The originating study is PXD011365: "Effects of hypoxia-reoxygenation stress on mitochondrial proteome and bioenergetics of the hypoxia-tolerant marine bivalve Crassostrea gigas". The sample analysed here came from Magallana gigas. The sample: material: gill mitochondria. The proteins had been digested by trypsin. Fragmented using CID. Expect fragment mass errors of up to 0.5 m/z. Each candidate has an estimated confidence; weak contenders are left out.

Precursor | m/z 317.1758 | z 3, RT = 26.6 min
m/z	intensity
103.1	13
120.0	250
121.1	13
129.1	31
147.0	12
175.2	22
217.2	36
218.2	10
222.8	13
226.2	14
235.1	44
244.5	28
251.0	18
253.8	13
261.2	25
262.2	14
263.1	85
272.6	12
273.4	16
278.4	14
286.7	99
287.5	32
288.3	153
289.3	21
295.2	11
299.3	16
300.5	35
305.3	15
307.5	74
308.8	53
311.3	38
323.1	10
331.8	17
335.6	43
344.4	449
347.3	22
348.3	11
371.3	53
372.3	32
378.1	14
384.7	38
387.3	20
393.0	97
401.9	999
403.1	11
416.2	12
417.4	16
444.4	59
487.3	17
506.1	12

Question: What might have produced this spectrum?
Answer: FDDKGVLR - 99%

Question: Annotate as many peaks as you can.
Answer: y1 +R at 175.2; y2 +L at 288.3; y4 +GV at 444.4; y5++ +K at 286.7; y6++ +D at 344.4; y7++ +D at 401.9; b2 +FD at 263.1; y7-H2O++ at 393.0; a2 at 235.1; F immonium at 120.0